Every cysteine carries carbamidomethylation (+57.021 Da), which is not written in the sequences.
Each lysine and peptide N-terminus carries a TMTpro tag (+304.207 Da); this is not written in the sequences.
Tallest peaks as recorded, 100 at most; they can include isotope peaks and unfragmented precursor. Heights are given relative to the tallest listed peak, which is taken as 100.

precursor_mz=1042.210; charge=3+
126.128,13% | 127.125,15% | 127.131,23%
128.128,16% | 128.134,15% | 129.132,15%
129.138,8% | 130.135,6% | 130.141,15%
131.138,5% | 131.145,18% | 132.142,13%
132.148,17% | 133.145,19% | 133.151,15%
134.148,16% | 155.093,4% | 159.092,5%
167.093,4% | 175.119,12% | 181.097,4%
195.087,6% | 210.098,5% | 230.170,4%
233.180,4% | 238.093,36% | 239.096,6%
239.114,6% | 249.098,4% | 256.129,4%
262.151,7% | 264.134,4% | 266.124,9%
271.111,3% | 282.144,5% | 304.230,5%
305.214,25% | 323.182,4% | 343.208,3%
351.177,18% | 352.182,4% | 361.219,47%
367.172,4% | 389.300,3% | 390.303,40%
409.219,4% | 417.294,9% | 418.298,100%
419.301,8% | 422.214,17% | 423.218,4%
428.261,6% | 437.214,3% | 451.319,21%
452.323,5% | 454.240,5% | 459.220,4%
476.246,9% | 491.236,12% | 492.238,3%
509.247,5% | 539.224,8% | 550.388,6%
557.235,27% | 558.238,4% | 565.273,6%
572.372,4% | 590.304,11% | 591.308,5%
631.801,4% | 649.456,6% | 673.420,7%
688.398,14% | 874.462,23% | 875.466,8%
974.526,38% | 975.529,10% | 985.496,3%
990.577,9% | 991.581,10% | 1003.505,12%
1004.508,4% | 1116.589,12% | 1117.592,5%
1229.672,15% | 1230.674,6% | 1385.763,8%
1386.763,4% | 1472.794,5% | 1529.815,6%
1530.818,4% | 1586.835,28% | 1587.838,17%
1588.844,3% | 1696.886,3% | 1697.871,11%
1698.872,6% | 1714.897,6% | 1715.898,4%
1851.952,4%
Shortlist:
#1 LPGTWDPTTHQGGSGVLLEGELVDVSR, confident, 99%
Mods: only the fixed ones; Elemental formula: C131[13C]7H219N35[15N]2O45; Calculated mass: 3123.6161 Da; Matched intensity: 75%; Cleavages seen: 19 of 26; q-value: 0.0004; Organism: Rattus norvegicus; Observed mass: 3123.608 Da
Fragment annotation: 126.128 reporter ion, 127.125 reporter ion, 127.131 reporter ion, 128.128 reporter ion, 128.134 reporter ion, 129.132 reporter ion, 129.138 reporter ion, 130.135 reporter ion, 130.141 reporter ion, 131.138 reporter ion, 131.145 reporter ion, 132.142 reporter ion, 132.148 reporter ion, 133.145 reporter ion, 133.151 reporter ion, 134.148 reporter ion, 159.092 imm W, 175.119 y1, 239.114 int(TH), 256.129 int(PGT), 262.151 y2, 266.124 int(HQ), 305.214 intact tag, 343.208 y3-H2O, 361.219 y3, 367.172 int(THQ), 390.303 a1, 418.298 b1, 419.301 b1 isotope, 437.214 int(PTTH), 459.220 y4-NH3, 476.246 y4, 557.235 int(PGTWD), 558.238 int(PGTWD) isotope, 565.273 int(PTTHQ), 572.372 b3, 673.420 b4, 688.398 y6, 874.462 y8, 875.466 y8 isotope, 974.526 b6, 975.529 b6 isotope, 985.496 y9-H2O, 1003.505 y9, 1004.508 y9 isotope, 1116.589 y10, 1117.592 y10 isotope, 1229.672 y11, 1230.674 y11 isotope, 1385.763 y13, 1386.763 y13 isotope, 1472.794 y14, 1529.815 y15, 1530.818 y15 isotope, 1586.835 y16, 1587.838 y16 isotope, 1588.844 y16 2nd isotope, 1696.886 y17-H2O, 1697.871 y17-NH3, 1698.872 y17-NH3 isotope, 1714.897 y17, 1715.898 y17 isotope, 1851.952 y18

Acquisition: Sample organism: Rattus norvegicus. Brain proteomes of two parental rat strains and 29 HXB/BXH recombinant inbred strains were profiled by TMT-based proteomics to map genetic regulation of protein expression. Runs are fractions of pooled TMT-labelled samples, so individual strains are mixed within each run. Recorded for this sample: material: whole brain. Protease used: trypsin. Fragmentation was carried out by HCD, with Orbitrap Fusion as the instrument.